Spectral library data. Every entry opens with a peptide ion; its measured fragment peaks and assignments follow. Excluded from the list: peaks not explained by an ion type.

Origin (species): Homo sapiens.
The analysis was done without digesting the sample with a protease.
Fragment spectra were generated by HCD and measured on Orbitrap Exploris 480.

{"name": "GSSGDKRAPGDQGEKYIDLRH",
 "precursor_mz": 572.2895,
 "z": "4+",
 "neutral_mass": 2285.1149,
 "msms": {"110.071": [68, "H immonium"],"117.066": [44, "a2"],"136.076": [76, "Y immonium"],"145.061": [42, "b2"],"156.077": [38, "y1"],"226.119": [31, "internal APG"],"408.722": [18, "y6++"],"425.263": [100, "y3"],"514.742": [32, "b11++"],"540.289": [87, "y4"],"558.032": [21, "y20++++"],"558.282": [29, "y20++++ 13C"],"567.783": [19, "p-H2O++++"],"568.035": [23, "p-NH3++++"],"628.336": [36, "y16+++"],"653.375": [71, "y5"],"671.803": [49, "b14++"],"685.686": [22, "y18+++"],"714.696": [54, "y19+++"],"735.851": [44, "b15++"],"816.436": [63, "y6"]}}
Confidence: confident

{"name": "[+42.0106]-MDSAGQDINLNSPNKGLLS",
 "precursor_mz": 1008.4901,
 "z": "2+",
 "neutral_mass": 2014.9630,
 "msms": {"146.064": [13, "a1"],"174.058": [44, "b1"],"219.134": [22, "y2"],"289.086": [40, "b2"],"301.114": [14, "internal GQD"],"340.198": [35, "internal PNK"],"348.123": [16, "a3"],"358.107": [99, "b3-H2O"],"372.152": [14, "internal AGQD"],"376.118": [43, "b3"],"429.144": [100, "b4-H2O"],"447.154": [52, "b4"],"504.175": [19, "b5"],"510.304": [13, "internal PNKGL"],"517.336": [16, "y5"],"623.390": [30, "internal PNKGLL"],"710.419": [21, "y7-H2O"],"728.429": [44, "y7"],"729.251": [15, "b7-H2O"],"747.258": [20, "b7"],"815.468": [28, "y8"],"929.510": [31, "y9"],"1042.584": [14, "y10"],"1087.474": [26, "b10"],"1156.631": [44, "y11"],"1269.703": [14, "y12"],"1384.754": [23, "y13"],"1569.829": [20, "y15"],"1684.758": [12, "b16"]}}
Confidence: confident